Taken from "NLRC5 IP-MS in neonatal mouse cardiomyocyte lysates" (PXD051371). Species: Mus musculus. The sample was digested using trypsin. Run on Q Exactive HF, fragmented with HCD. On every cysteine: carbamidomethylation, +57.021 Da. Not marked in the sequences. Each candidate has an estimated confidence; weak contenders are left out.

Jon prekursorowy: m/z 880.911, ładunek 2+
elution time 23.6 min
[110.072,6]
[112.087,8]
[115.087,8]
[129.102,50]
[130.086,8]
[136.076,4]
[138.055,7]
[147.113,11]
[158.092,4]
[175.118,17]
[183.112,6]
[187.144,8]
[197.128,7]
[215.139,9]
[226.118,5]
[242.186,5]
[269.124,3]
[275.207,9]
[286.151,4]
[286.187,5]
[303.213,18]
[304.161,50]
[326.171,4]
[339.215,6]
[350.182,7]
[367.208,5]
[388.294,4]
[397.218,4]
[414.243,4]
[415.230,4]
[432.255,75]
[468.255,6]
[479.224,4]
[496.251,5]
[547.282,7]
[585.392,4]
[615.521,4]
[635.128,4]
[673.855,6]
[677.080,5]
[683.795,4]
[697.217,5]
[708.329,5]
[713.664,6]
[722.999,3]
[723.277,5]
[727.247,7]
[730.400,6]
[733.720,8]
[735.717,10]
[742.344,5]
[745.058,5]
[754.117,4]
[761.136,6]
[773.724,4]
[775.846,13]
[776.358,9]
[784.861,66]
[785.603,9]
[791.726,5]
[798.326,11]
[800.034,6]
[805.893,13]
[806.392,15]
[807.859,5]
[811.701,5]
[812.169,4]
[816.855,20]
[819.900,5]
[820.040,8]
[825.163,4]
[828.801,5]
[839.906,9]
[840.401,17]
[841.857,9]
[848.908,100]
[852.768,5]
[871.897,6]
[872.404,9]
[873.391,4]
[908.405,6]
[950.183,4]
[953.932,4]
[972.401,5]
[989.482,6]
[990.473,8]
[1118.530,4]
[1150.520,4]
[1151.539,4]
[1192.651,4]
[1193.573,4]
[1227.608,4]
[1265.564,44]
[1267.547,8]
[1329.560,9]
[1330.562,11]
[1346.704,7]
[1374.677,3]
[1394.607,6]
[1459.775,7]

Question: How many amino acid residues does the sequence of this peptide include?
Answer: The peptide is 14 residues long.

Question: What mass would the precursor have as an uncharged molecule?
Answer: That works out to 1759.807 Da: (m/z − 1.00728) × 2.

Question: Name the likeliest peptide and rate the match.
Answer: [Gln->pyro-Glu]-QVREM[Oxidation]EAELEDERK
Reliability: secure

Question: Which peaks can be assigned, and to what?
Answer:
* 147.11 = y(1)
* 303.21 = y(2)
* 432.26 = y(3)
* 547.28 = y(4)
* 989.48 = y(8)
* 1118.53 = y(9)
* 1265.56 = y(10)
* 1394.61 = y(11)
* 367.21 = b(3)
* 496.25 = b(4)
* 972.40 = b(8)
* 1329.56 = b(11)
* 807.86 = b(13)^2
* 129.10 = y(1)-18
* 130.09 = y(1)-17
* 286.19 = y(2)-17
* 414.24 = y(3)-18
* 415.23 = y(3)-17
* 350.18 = b(3)-17
* 479.22 = b(4)-17
* 708.33 = b(6)-64
* 908.41 = b(8)-64
* 183.11 = a(2)
* 339.22 = a(3)
* 468.26 = a(4)
* 848.91 = precursor-64^2
* 871.90 = precursor-18^2
* 112.09 = immonium R-17
* 872.40 = precursor-18^2 M+1
* 1330.56 = b(11) M+1

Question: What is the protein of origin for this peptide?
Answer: Myosin-9 (Myh9, Q8VDD5), residues 1590 to 1603.

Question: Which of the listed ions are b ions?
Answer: b3, b4, b8, b11 and b13.